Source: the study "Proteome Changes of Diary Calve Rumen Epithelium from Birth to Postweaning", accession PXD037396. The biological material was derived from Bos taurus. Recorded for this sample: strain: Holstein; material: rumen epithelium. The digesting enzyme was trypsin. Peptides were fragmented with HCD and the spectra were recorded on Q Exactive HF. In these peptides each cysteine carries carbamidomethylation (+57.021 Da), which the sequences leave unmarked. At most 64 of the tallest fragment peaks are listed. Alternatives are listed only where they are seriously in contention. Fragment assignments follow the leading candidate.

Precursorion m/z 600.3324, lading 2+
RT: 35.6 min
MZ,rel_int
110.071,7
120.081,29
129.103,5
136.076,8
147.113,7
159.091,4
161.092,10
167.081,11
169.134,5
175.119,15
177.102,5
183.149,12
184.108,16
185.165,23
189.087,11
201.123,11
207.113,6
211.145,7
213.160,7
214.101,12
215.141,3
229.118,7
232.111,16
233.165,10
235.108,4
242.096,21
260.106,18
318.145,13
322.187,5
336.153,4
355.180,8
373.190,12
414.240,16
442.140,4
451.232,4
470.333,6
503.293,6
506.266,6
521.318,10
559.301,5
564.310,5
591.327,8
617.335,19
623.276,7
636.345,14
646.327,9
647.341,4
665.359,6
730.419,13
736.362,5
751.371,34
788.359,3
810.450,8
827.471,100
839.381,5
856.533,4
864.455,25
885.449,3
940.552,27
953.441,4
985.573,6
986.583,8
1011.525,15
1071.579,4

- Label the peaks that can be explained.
  y1 (175.12); y4 (503.29); y5 (617.34); y6 (730.42); y7 (827.47); y7²⁺ (414.24); y8 (940.55); b2 (260.11); b3 (373.19); y7-NH3 (810.45); b2-H2O (242.10); b3-H2O (355.18); a2 (232.11); precursor-H2O²⁺ (591.33); int LP-CO (183.15); int LP (211.15)

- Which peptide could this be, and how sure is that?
  QMLPLNTNIR (99%)
Probably mixed in: LVAHPEPATGYTLEFR (3+), giving b2 (213.16); y2 (322.19); y3 (451.23); y4 (564.31); y5 (665.36); y7 (885.45)